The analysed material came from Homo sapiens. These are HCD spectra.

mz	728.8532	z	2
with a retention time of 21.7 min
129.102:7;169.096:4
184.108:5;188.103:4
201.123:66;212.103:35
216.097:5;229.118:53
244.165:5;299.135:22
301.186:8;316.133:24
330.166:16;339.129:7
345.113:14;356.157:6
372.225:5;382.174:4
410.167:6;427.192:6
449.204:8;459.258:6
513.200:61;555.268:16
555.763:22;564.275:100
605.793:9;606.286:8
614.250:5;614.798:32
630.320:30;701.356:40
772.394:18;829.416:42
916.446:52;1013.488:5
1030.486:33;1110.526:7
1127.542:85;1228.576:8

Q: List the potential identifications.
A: DITPNSGAAGNSAGPK
Confidence in the match: very strong

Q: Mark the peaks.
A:
- 244.165: y2
- 301.186: y3
- 372.225: y4
- 459.258: y5
- 630.320: y7
- 701.356: y8
- 772.394: y9
- 829.416: y10
- 916.446: y11
- 1030.486: y12
- 1127.542: y13
- 564.275: y13^2+
- 614.798: y14^2+
- 229.118: b2
- 330.166: b3
- 129.102: y1-H2O
- 555.268: y13-H2O^2+
- 555.763: y13-NH3^2+
- 605.793: y14-H2O^2+
- 606.286: y14-NH3^2+
- 201.123: a2
- 184.108: PN-CO internal
- 212.103: PN internal
- 216.097: SGA internal
- 299.135: PNS internal
- 356.157: PNSG internal
- 427.192: PNSGA internal

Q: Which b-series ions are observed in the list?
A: b2 and b3.

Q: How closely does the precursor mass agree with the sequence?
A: Taking 728.8550 as the calculated m/z, the error equals -2.4 ppm.

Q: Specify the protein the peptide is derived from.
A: Protein NDRG1 (NDRG1, Q92597), residues 373 to 388.

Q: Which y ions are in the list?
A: y2, y3, y4, y5, y7, y8, y9, y10, y11, y12, y13 and y14.